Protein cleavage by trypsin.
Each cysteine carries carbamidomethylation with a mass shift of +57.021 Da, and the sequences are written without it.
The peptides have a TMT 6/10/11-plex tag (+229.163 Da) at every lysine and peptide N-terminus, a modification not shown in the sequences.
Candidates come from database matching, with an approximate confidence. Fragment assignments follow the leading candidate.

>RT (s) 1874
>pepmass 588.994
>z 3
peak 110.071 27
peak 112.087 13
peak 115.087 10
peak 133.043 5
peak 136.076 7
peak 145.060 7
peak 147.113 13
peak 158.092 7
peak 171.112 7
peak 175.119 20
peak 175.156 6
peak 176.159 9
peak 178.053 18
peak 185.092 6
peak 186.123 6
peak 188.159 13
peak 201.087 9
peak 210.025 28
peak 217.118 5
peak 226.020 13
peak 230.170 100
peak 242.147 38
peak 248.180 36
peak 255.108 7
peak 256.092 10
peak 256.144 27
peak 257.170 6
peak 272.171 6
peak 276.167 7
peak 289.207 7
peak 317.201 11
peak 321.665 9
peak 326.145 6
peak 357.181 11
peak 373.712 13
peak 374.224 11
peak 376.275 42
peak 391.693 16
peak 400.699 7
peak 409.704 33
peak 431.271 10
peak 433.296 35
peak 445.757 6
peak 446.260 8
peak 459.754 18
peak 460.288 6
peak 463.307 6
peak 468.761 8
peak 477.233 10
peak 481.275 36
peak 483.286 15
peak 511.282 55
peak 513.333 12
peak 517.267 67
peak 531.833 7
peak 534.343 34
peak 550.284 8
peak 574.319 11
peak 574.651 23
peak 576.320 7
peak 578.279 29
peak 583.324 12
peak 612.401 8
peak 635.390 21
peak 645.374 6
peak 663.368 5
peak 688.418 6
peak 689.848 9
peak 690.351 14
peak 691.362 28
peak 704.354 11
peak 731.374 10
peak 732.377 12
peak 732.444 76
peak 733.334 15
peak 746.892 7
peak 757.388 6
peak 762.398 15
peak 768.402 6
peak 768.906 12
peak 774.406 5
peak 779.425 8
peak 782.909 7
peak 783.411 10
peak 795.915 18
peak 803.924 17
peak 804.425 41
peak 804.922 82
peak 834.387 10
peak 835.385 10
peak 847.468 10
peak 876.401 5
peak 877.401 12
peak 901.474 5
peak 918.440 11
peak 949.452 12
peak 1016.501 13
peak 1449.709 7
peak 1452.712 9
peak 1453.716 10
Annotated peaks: 376.275 y1, 433.296 y2, 534.343 y3, 635.390 y4, 732.444 y5, 847.468 y6, 317.201 b1, 477.233 b2, 578.279 b3, 691.362 b4, 762.398 b5, 459.754 b6(2+), 517.267 b7(2+), 901.474 b6-17, 1016.501 b7-17, 289.207 a1, 550.284 a3, 663.368 a4, 112.087 imm R-17, 133.043 imm C(cam), 230.170 cleaved tag
Putative peptide: SCTLARDPTTGK 0.99
PTMs: only the fixed ones; Chemical formula: C68[13C]8H131N19[15N]2O24S; Share of listed intensity explained: 34%; Protein: Poly(U)-binding-splicing factor PUF60 (PUF60, Q9UHX1); Residues: 254-265; Organism: Homo sapiens; Measured neutral mass: 1763.960 Da